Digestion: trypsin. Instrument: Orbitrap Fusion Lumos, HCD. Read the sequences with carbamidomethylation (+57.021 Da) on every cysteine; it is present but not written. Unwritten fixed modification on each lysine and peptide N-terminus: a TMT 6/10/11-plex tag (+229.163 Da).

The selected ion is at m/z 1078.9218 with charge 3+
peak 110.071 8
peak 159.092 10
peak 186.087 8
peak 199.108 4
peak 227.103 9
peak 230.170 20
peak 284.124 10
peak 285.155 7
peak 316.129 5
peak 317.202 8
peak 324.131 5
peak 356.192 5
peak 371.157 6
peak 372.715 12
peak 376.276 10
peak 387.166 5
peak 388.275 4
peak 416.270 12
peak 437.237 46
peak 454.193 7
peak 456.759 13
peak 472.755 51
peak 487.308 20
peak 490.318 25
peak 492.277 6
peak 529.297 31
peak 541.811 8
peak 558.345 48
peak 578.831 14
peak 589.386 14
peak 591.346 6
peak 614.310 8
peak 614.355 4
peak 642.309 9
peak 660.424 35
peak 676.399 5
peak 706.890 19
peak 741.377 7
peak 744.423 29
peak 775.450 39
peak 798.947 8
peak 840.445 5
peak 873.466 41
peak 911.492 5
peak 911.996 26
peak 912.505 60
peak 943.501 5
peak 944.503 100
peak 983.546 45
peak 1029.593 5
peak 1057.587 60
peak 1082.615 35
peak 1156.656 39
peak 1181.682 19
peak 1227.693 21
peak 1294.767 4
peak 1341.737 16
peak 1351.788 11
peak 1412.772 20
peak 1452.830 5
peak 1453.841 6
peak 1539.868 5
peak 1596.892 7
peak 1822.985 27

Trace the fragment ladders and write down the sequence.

The neutral mass calculated from the precursor m/z 1078.9218 and charge 3+ is 3233.744 Da.

y series (read from the C-terminus; start 19.018, water plus a proton):
y1 376.276: +357.258 = K(+229.16)
y2 490.318: +114.042 = N
y3 589.386: +99.068 = V
y4 660.424: +71.038 = A
y5 775.450: +115.026 = D
y6 912.505: +137.055 = H
y7 983.546: +71.041 = A
y8 1082.615: +99.069 = V
y9 1181.682: +99.067 = V
y10 1294.767: +113.085 = L/I
y11 1351.788: +57.021 = G
y12 1452.830: +101.042 = T
y13 1539.868: +87.038 = S
y14 1596.892: +57.024 = G
y16 1822.985: +226.093 = tentatively E + P, order unknown
Delta mass, final y ion to intact peptide (MH+): 1411.77 = an open gap

From the N-terminus, the b series, with one proton (1.007) as its origin:
b1 317.202: +316.195 = S with the terminal +229.16
b2 416.270: +99.068 = V
b3 487.308: +71.038 = A
b4 558.345: +71.037 = A
b5 744.423: +186.078 = W
b6 873.466: +129.043 = E
b7 944.503: +71.037 = A
b8 1057.587: +113.084 = L/I
b9 1156.656: +99.069 = V
b10 1227.693: +71.037 = A
b11 1341.737: +114.044 = N
b12 1412.772: +71.035 = A

Reading, N- to C-terminus: SVAAWEALVANA<226.093>GSTGLVVAHDAVNK (unresolved stretches are given as masses). L is written for L/I.

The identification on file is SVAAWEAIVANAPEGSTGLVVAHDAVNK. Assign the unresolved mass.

Gap 226.093 -> PE (226.095)
Its calculated mass is 3233.745 Da, and the precursor gives 3233.744.

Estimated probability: 0.99
Assignments: 376.276 y1; 490.318 y2; 589.386 y3; 660.424 y4; 775.450 y5; 912.505 y6; 456.759 y6++; 983.546 y7; 492.277 y7++; 1082.615 y8; 541.811 y8++; 1181.682 y9; 591.346 y9++; 1294.767 y10; 1351.788 y11; 676.399 y11++; 1452.830 y12; 1539.868 y13; 1596.892 y14; 798.947 y14++; 1822.985 y16; 911.996 y16++; 317.202 b1; 416.270 b2; 487.308 b3; 558.345 b4; 744.423 b5; 873.466 b6; 944.503 b7; 1057.587 b8; 1156.656 b9; 1227.693 b10; 1341.737 b11; 1412.772 b12; 388.275 a2; 1029.593 a8; 186.087 AN internal; 199.108 PE-CO internal; 227.103 PE internal; 284.124 PEG internal; 285.155 VAN internal; 316.129 WE internal; 324.131 AHD internal; 356.192 VANA internal; 371.157 PEGS internal; 387.166 AWE internal; 110.071 imm H; 159.092 imm W; 230.170 whole tag; 1453.841 y12 isotope